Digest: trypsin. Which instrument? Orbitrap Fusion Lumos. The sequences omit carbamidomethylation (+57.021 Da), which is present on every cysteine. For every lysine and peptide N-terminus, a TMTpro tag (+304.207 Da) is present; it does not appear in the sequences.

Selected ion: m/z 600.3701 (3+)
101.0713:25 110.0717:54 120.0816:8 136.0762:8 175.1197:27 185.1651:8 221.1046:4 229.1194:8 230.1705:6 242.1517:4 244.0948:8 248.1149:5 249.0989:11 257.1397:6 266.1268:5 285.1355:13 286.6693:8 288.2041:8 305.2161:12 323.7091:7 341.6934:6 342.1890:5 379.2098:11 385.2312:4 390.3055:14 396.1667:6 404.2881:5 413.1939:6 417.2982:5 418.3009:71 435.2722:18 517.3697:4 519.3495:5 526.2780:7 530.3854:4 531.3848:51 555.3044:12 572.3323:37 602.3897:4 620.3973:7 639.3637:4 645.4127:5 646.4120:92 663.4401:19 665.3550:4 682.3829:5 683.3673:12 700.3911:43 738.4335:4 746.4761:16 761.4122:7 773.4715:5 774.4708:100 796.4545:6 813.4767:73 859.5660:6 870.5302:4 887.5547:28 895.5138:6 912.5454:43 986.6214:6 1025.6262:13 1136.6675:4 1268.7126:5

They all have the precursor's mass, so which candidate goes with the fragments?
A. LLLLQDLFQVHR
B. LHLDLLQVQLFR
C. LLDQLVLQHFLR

Final answer: C, LLDQLVLQHFLR. Matched b and y ions: 4 for A, 3 for B and 16 for C.

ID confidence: confident, 99%
Ion assignments: immonium Q = 101.0713 | immonium H = 110.0717 | immonium F = 120.0816 | y1+ = 175.1197 | internal-LD = 229.1194 | internal-QL = 242.1517 | internal-DQ = 244.0948 | internal-HF-CO = 257.1397 | internal-QH = 266.1268 | internal-HF = 285.1355 | y4++ = 286.6693 | y2+ = 288.2041 | intact tag = 305.2161 | y5-NH3++ = 342.1890 | internal-LQH = 379.2098 | y9+++ = 385.2312 | a1+ = 390.3055 | internal-QHF = 413.1939 | b1+ = 418.3009 | y3+ = 435.2722 | internal-LQHF = 526.2780 | b2+ = 531.3848 | y4-NH3+ = 555.3044 | y4+ = 572.3323 | b3+ = 646.4120 | y5-NH3+ = 683.3673 | y5+ = 700.3911 | a4+ = 746.4761 | b4+ = 774.4708 | y6-NH3+ = 796.4545 | y6+ = 813.4767 | a5+ = 859.5660 | b5-NH3+ = 870.5302 | b5+ = 887.5547 | y7-NH3+ = 895.5138 | y7+ = 912.5454 | b6+ = 986.6214 | y8+ = 1025.6262 | y9-NH3+ = 1136.6675 | y10+ = 1268.7126